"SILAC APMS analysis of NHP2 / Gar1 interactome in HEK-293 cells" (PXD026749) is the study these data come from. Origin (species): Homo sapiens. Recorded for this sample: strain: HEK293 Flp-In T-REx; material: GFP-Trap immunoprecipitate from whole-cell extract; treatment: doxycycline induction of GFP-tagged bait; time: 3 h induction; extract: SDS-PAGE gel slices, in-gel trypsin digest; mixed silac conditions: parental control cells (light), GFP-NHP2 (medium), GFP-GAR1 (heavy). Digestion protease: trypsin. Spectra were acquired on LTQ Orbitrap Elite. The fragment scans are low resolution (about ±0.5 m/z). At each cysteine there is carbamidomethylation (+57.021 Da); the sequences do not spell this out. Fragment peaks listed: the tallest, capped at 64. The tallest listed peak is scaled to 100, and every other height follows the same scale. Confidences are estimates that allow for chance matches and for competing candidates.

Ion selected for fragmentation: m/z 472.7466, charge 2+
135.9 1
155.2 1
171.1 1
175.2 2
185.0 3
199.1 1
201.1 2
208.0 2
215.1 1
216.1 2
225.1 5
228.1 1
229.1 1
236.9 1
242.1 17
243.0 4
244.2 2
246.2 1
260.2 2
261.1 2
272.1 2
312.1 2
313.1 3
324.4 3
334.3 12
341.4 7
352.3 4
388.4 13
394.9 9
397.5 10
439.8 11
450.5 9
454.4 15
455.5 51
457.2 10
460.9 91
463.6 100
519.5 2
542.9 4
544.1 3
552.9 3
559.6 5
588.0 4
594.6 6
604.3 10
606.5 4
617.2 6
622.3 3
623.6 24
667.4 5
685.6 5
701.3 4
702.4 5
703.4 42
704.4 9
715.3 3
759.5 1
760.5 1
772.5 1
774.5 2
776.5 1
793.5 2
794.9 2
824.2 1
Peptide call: LQVM(+15.99)ANSR(+10.01) (prob. 99%)
PTMs: oxidation on M4 and a heavy SILAC label on R8
Chemical formula: C31[13C]6H67N9[15N]4O13S
Monoisotopic mass: 943.4785 Da
Mass error: +0.2 ppm
Share of listed intensity explained: 38%
Backbone bonds with an ion: 5 of 7
Protein: Lysine--tRNA ligase (KARS1, Q15046)
Protein positions: 154-161
Species: Homo sapiens
Observed mass: 943.479 Da
Order not shown by the fragments: L1-Q2, A5-N6
Ion assignments:
185.0  y1
225.1  b2-17
242.1  b2
272.1  y2
313.1  a3
341.4  b3
352.3  y6^2+
457.2  y4
463.6  precursor-18^2+
604.3  y5
703.4  y6
704.4  y6 isotope